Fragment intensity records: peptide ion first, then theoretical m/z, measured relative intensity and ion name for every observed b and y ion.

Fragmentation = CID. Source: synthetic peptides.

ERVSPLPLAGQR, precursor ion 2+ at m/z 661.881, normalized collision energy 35
{286.151, 8%} b2; {303.178, 1%} y2; {321.190, 1%} y6++; {341.698, 1%} b6++; {360.199, 2%} y3;
{377.732, 1%} y7++; {385.219, 2%} b3; {390.224, 2%} b7++; {426.259, 1%} y8++; {431.236, 3%} y4;
{446.766, 1%} b8++; {469.775, 1%} y9++; {472.251, 3%} b4; {482.285, 1%} b9++; {510.795, 1%} b10++;
{519.309, 1%} y10++; {544.320, 1%} y5; {569.304, 1%} b5; {574.825, 1%} b11++; {597.359, 100%} y11++;
{641.373, 25%} y6; {682.388, 13%} b6; {754.457, 2%} y7; {779.441, 1%} b7; {851.510, 26%} y8;
{892.525, 7%} b8; {938.542, 18%} y9; {963.562, 8%} b9; {1020.584, 5%} b10; {1037.610, 22%} y10;
{1148.642, 8%} b11; {1193.711, 1%} y11

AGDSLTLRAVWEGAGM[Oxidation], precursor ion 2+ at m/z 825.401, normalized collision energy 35
{244.093, 1%} b3; {294.112, 3%} y3; {331.125, 1%} b4; {351.133, 10%} y4; {443.243, 1%} b9++;
{444.209, 5%} b5; {480.176, 16%} y5; {545.257, 3%} b6; {553.277, 1%} y10++; {650.338, 7%} b12++;
{658.341, 4%} b7; {660.342, 2%} y12++; {666.255, 81%} y6; {678.849, 6%} b13++; {714.367, 12%} b14++;
{742.878, 26%} b15++; {761.372, 5%} y14++; {765.324, 10%} y7; {814.442, 10%} b8; {836.361, 3%} y8;
{885.479, 7%} b9; {984.547, 100%} b10; {992.462, 10%} y9; {1105.546, 6%} y10; {1170.627, 44%} b11;
{1206.594, 6%} y11; {1299.669, 31%} b12; {1319.678, 2%} y12; {1356.691, 6%} b13; {1406.710, 1%} y13;
{1427.728, 24%} b14; {1484.749, 4%} b15; {1521.737, 1%} y14

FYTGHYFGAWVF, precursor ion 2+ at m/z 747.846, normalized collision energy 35
{265.155, 5%} y2; {311.139, 1%} b2; {412.187, 1%} b3; {451.234, 5%} y3; {458.703, 1%} b7++;
{469.208, 1%} b4; {487.214, 1%} b8++; {522.271, 1%} y4; {522.732, 1%} b9++; {542.256, 2%} y9++;
{579.293, 1%} y5; {592.780, 2%} y10++; {615.772, 34%} b10++; {665.306, 100%} b11++; {674.311, 1%} y11++;
{726.361, 3%} y6; {769.330, 2%} b6; {889.424, 1%} y7; {916.399, 6%} b7; {973.420, 2%} b8;
{1026.483, 1%} y8; {1044.457, 24%} b9; {1083.505, 3%} y9; {1184.552, 3%} y10; {1230.537, 30%} b10;
{1329.605, 3%} b11; {1347.616, 1%} y11

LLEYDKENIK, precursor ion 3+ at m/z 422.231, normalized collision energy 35
{147.113, 1%} y1; {227.175, 9%} b2; {252.145, 1%} y4++; {260.197, 1%} y2; {316.192, 1%} y5++;
{356.218, 1%} b3; {373.706, 1%} y6++; {374.240, 1%} y3; {381.705, 1%} b6++; {446.227, 1%} b7++;
{455.237, 7%} y7++; {503.248, 1%} b8++; {503.282, 1%} y4; {519.759, 100%} y8++; {559.790, 1%} b9++;
{576.301, 47%} y9++; {631.377, 1%} y5; {634.308, 1%} b5; {746.404, 1%} y6; {762.403, 1%} b6;
{891.446, 1%} b7; {909.468, 1%} y7; {1005.489, 1%} b8

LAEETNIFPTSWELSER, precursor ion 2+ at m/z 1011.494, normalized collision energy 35
{304.162, 1%} y2; {314.171, 1%} b3; {391.194, 4%} y3; {443.214, 2%} b4; {504.243, 4%} y8++;
{504.278, 4%} y4; {544.261, 1%} b5; {626.304, 1%} y10++; {633.320, 5%} y5; {658.304, 5%} b6;
{771.388, 26%} b7; {790.391, 1%} y13++; {819.400, 6%} y6; {906.432, 6%} y7; {918.457, 25%} b8;
{919.434, 16%} y15++; {1015.509, 1%} b9; {1104.532, 100%} y9; {1116.557, 1%} b10; {1203.589, 2%} b11;
{1251.600, 99%} y10; {1364.684, 8%} y11; {1389.668, 2%} b12; {1478.727, 7%} y12; {1518.711, 1%} b13;
{1579.775, 3%} y13; {1631.795, 3%} b14; {1708.818, 1%} y14; {1718.827, 1%} b15; {1837.860, 1%} y15;
{1847.870, 1%} b16; {1908.897, 1%} y16

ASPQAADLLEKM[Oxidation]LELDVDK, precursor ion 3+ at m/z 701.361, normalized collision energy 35
{256.129, 2%} b3; {262.140, 9%} y2; {295.163, 4%} y5++; {361.208, 14%} y3; {384.188, 3%} b4;
{416.227, 4%} y7++; {455.225, 17%} b5; {476.235, 17%} y4; {489.744, 13%} y8++; {526.262, 13%} b6;
{553.792, 23%} y9++; {562.801, 13%} b11++; {589.319, 26%} y5; {618.313, 29%} y10++; {636.319, 36%} b12++;
{641.289, 15%} b7; {674.855, 60%} y11++; {692.861, 100%} b13++; {718.362, 56%} y6; {731.397, 33%} y12++;
{754.373, 19%} b8; {757.382, 40%} b14++; {788.911, 87%} y13++; {813.924, 27%} b15++; {824.429, 66%} y14++;
{831.446, 38%} y7; {859.948, 81%} y15++; {867.457, 15%} b9; {871.438, 13%} b16++; {920.972, 35%} b17++;
{923.977, 42%} y16++; {978.481, 45%} y8; {978.485, 45%} b18++; {996.500, 11%} b10; {1016.019, 4%} y18++;
{1106.576, 11%} y9; {1124.595, 8%} b11; {1235.619, 7%} y10; {1348.703, 2%} y11; {1384.714, 1%} b13;
{1461.787, 1%} y12; {1576.814, 1%} y13

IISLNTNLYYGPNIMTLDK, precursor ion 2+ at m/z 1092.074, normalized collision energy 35
{375.224, 4%} y3; {427.292, 1%} b4; {476.271, 9%} y4; {494.760, 3%} y9++; {541.334, 4%} b5;
{607.312, 7%} y5; {642.382, 2%} b6; {657.824, 3%} y11++; {714.366, 1%} y12++; {720.396, 7%} y6;
{756.425, 4%} b7; {771.387, 7%} y13++; {821.911, 1%} y14++; {834.439, 6%} y7; {869.509, 10%} b8;
{931.492, 33%} y8; {935.474, 8%} y16++; {978.990, 7%} y17++; {988.513, 100%} y9; {1032.572, 12%} b9;
{1035.532, 3%} y18++; {1151.577, 58%} y10; {1195.636, 11%} b10; {1252.657, 7%} b11; {1314.640, 48%} y11;
{1427.724, 12%} y12; {1463.753, 2%} b13; {1541.767, 12%} y13; {1576.837, 8%} b14; {1642.815, 9%} y14;
{1707.877, 3%} b15; {1756.857, 10%} y15; {1808.925, 3%} b16; {1922.009, 1%} b17; {1956.974, 2%} y17

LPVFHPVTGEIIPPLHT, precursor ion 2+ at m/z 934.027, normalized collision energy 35
{310.213, 1%} b3; {370.208, 1%} y3; {446.258, 3%} b8++; {457.281, 2%} b4; {460.266, 1%} y8++;
{467.261, 4%} y4; {539.290, 1%} b10++; {539.301, 1%} y10++; {564.314, 91%} y5; {594.340, 20%} b5;
{637.361, 2%} y12++; {652.374, 1%} b12++; {677.398, 5%} y6; {691.393, 1%} b6; {705.891, 5%} y13++;
{749.427, 2%} b14++; {779.425, 5%} y14++; {790.461, 6%} b7; {790.482, 6%} y7; {805.969, 3%} b15++;
{828.959, 4%} y15++; {874.498, 44%} b16++; {877.485, 7%} y16++; {891.509, 4%} b8; {919.525, 2%} y8;
{948.530, 1%} b9; {976.546, 4%} y9; {1077.573, 8%} b10; {1077.594, 8%} y10; {1176.662, 2%} y11;
{1190.657, 12%} b11; {1273.715, 36%} y12; {1303.741, 100%} b12; {1400.794, 2%} b13; {1410.774, 5%} y13;
{1497.846, 1%} b14; {1557.842, 3%} y14; {1610.930, 6%} b15; {1656.911, 1%} y15